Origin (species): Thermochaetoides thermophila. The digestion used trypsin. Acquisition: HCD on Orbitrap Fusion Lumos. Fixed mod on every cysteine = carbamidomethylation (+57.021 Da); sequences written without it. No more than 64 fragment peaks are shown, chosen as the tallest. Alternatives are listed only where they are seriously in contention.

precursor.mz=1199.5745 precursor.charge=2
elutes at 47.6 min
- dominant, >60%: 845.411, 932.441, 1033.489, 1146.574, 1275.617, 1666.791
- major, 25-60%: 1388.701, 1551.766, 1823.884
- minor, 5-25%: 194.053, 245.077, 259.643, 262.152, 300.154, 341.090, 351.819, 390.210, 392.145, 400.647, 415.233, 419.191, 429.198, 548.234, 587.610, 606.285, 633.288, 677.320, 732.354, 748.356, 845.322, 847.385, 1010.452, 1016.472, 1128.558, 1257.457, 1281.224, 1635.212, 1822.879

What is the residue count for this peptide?
22 residues long.

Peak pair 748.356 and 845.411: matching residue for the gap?
gap=97.055; residue=proline (P); residue mass=97.053

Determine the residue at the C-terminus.
Arginine (R)

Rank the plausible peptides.
ALDEFGVDYIELTSPAASEQSR
Conf.: 99%
Competing matches: none found

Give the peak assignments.
int. DE 245.077; y(2) 262.152; b(3) 300.154; y(3) 390.210; int. DEF 392.145; int. FGVD 419.191; b(4) 429.198; y(5) 606.285; b(6) 633.288; y(6) 677.320; b(7) 732.354; y(7) 748.356; y(8) 845.411; b(8) 847.385; y(9) 932.441; b(9) 1010.452; y(10)-17 1016.472; y(10) 1033.489; y(11)-18 1128.558; y(11) 1146.574; y(12) 1275.617; y(13) 1388.701; y(14) 1551.766; y(15) 1666.791; y(17) 1822.879; y(17) 13C 1823.884

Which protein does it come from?
homocitrate synthase (CTHT_0044760, G0S969, Chaetomium thermophilum), residues 68 to 89.

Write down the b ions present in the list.
b3, b4, b6, b7, b8 and b9.

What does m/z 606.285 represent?
At m/z 606.285: y(5), corresponding to the last 5 residues (SEQSR), charge 1+.